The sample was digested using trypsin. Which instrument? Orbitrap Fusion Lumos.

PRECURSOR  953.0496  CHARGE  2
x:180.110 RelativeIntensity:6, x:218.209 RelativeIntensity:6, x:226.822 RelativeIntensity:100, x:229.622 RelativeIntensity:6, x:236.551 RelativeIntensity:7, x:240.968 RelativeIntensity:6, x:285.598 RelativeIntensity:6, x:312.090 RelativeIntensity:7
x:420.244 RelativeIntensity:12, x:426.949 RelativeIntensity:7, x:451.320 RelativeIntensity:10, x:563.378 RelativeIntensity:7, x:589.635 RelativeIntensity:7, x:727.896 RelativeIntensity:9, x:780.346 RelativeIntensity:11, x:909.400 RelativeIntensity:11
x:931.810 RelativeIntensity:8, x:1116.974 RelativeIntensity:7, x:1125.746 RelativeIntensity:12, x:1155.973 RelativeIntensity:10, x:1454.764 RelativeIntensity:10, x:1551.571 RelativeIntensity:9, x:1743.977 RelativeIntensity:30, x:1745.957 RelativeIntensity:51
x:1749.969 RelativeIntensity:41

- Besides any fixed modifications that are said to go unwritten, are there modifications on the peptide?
  Yes, this peptide has a TMTpro tag on the N-terminus, a TMTpro tag on K7 and a TMTpro tag on K8.

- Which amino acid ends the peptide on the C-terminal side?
  Lysine, symbol K.

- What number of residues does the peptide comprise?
  The peptide has 8 residues.

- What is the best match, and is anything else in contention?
  [TMTpro]-DNMDELK[TMTpro]K[TMTpro] (confidence 0.90)

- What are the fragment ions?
  420.244 = b1, 451.320 = y1, 563.378 = y4^2, 727.896 = b7^2, 780.346 = b4, 909.400 = b5, 1125.746 = y4, 1454.764 = b7

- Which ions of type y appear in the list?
  y1 and y4.

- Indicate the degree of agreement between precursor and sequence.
  The computed m/z is 953.0502; the error is therefore -0.6 ppm.

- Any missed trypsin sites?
  The enzyme failed to cut after K7, giving a count of 1.

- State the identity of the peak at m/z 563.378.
  The annotation at m/z 563.378 is y4^2, which stands for the last 4 residues (ELKK), charge 2+.